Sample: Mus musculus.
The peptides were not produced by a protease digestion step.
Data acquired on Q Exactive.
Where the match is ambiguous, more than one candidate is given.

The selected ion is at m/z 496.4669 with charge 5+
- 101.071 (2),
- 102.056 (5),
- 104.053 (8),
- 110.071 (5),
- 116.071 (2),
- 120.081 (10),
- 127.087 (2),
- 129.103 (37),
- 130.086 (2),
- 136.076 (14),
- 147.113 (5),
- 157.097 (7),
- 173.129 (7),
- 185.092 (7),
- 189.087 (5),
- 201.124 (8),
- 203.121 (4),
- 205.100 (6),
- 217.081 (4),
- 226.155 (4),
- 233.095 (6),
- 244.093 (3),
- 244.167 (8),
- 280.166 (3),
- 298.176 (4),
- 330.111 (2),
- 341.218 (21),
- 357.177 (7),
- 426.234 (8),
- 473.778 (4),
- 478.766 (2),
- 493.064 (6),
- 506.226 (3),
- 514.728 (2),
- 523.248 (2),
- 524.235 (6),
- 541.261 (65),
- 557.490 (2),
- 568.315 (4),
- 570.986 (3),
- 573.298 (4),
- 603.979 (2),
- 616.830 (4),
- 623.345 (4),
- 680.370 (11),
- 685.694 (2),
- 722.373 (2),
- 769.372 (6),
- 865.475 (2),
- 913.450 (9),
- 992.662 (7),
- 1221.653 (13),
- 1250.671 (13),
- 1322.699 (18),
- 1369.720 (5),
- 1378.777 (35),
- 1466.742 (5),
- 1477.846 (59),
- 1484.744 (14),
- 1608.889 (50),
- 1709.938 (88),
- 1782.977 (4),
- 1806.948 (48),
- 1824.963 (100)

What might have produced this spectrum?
{"PSLQDLDTMVKEQKGKGPGGAPPK": "99%"}

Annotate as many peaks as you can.
imm(Q) 101.071; imm(E) 102.056; imm(M) 104.053; y1-H2O 129.103; y1-NH3 130.086; y1 147.113; a2 157.097; int(SL-CO) 173.129; b2 185.092; int(DT-CO) 189.087; int(SL) 201.124; int(TM-CO) 205.100; int(DT) 217.081; y2-H2O 226.155; int(TM) 233.095; int(QD) 244.093; y2 244.167; b3-H2O 280.166; b3 298.176; y3 341.218; int(LQD) 357.177; b4 426.234; precursor-NH3^5 493.064; b5-H2O 523.248; b5-NH3 524.235; b5 541.261; y7 623.345; y8 680.370; b7 769.372; y14 1378.777; y15 1477.846; y16 1608.889; y17 1709.938; y18-H2O 1806.948; y18 1824.963

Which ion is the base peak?
At m/z 1824.963 the ion is y18, which denotes the last 18 residues (DTMVKEQKGKGPGGAPPK), charge 1+.

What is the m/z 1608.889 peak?
The peak at m/z 1608.889 comes from y16, that is, the last 16 residues (MVKEQKGKGPGGAPPK), charge 1+.

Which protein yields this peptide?
Gastrokine-1 (Gkn1, Q9CR36), residues 92 to 115.

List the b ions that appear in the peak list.
b2, b3, b4, b5 and b7.